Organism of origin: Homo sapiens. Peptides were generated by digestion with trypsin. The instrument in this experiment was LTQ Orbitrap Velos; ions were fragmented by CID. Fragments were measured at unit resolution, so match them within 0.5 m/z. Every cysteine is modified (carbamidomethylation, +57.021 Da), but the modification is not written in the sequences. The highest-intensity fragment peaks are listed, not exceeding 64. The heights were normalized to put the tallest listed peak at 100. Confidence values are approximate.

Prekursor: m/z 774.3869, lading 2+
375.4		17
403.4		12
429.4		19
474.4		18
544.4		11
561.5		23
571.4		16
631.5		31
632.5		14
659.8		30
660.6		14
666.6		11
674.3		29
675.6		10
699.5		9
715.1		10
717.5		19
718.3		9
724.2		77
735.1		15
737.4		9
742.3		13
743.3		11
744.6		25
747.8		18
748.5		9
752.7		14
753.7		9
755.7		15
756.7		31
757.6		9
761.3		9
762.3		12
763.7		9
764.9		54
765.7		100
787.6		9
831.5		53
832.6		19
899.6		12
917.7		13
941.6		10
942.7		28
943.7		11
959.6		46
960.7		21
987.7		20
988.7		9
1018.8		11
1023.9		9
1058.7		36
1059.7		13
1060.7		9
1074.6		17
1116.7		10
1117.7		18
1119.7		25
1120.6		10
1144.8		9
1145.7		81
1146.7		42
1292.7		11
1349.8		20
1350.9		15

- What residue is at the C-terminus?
  Lysine, i.e. K.

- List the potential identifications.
  #1 TPGFSVQSISDFEK[Label:13C(6)] [almost certain]

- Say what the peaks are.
  765.7: prec-H2O++ | 1145.7: y10 | 724.2: y13++ | 831.5: y7 | 959.6: y8 | 1146.7: y10 13C | 1058.7: y9 | 631.5: y5 | 744.6: y6 | 1119.7: b11 | 561.5: a6 | 960.7: y8 13C | 987.7: b10-NH3 | 1349.8: y12 | 429.4: y3 | 832.6: y7 13C | 717.5: b7 | 375.4: a4 | 571.4: b6-H2O | 1350.9: y12 13C | 632.5: y5 13C | 917.7: b9 | 1059.7: y9 13C | 899.6: b9-H2O | 403.4: b4 | 544.4: y4 | 1292.7: y11 | 1120.6: b11 13C | 675.6: y12++ | 718.3: b7 13C | 699.5: b7-H2O | 988.7: b10-NH3 13C

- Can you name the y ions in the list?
  y3, y4, y5, y6, y7, y8, y9, y10, y11, y12 and y13.